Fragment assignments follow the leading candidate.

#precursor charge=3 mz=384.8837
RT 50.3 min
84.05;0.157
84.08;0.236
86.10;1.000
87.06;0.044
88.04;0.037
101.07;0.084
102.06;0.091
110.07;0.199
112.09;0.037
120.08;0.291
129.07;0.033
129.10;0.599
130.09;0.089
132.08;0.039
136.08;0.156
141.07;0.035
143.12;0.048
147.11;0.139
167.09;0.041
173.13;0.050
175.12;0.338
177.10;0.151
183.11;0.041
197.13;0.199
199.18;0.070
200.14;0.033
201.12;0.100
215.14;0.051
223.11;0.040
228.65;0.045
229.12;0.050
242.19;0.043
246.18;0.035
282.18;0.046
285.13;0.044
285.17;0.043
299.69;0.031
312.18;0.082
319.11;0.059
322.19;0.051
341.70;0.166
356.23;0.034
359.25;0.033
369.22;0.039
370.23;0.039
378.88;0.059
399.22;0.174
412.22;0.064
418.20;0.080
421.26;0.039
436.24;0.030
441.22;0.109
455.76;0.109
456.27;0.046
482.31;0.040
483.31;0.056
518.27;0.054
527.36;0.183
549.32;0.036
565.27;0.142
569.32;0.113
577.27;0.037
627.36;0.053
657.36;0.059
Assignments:
* 86.10 = immonium L/I
* 175.12 = y1
* 84.08 = immonium K-NH3
* 110.07 = immonium H
* 399.22 = y6^2
* 341.70 = y5^2
* 84.05 = immonium E-H2O
* 569.32 = y4
* 441.22 = y3
* 455.76 = y7^2
* 102.06 = a1
* 312.18 = y2
* 378.88 = parent-H2O^3
* 215.14 = a2
* 112.09 = immonium R-NH3
* 88.04 = immonium D
Candidate peptides: {"ELLDLKEHR": "almost certain"}
Mods: none; Calculated monoisotopic mass: 1151.6299 Da; Intensity explained: 44%; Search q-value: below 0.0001; Source protein: SHC SH2 domain-binding protein 1 (SHCBP1, Q8NEM2); Neutral mass: 1151.629 Da; Residues whose order the peaks leave open: E1-L2

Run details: This sample is of Homo sapiens origin. Enzyme used for proteolysis: trypsin. Acquisition: HCD on Q Exactive HF.